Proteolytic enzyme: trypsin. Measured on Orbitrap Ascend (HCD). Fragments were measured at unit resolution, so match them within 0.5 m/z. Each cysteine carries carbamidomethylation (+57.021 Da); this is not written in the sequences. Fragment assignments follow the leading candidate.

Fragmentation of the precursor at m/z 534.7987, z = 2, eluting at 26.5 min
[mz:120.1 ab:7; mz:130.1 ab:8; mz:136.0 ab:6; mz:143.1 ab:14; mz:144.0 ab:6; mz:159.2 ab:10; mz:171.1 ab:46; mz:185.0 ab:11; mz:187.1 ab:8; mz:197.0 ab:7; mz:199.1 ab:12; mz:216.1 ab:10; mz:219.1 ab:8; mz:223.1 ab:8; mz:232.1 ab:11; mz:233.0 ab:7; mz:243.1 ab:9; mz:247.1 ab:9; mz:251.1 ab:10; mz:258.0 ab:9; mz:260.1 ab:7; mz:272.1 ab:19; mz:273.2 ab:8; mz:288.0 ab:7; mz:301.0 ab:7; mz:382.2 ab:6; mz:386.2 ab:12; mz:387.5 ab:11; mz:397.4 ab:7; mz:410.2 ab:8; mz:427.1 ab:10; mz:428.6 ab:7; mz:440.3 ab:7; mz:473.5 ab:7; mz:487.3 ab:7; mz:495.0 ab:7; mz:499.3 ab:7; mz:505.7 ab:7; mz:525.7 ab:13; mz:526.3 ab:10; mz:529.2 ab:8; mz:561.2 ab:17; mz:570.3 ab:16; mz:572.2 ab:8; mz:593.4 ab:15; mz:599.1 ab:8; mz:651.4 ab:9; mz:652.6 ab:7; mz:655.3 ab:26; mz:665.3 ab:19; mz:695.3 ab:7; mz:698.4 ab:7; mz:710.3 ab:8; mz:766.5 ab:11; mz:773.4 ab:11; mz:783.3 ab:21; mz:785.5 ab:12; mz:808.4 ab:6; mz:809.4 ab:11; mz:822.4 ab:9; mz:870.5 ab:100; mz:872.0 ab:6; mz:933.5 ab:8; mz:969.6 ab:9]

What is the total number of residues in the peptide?
The peptide is 9 residues long.

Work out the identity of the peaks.
ion	m/z
y1 +R[+10.0083]	185.0
y3 +IV	397.4
y5 +EE	655.3
y6 +Q	783.3
y7 +S	870.5
y8 +V	969.6
b2 +VV	199.1
b7	785.5
y6-NH3	766.5
a2	171.1
a3	258.0
parent-H2O++	525.7

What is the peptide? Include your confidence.
VVSQEEIVR[+10.0083] (99%)

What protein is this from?
ATP-dependent translocase ABCB1 (ABCB1, P08183), residues 1139 to 1147.

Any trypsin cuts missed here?
It has none.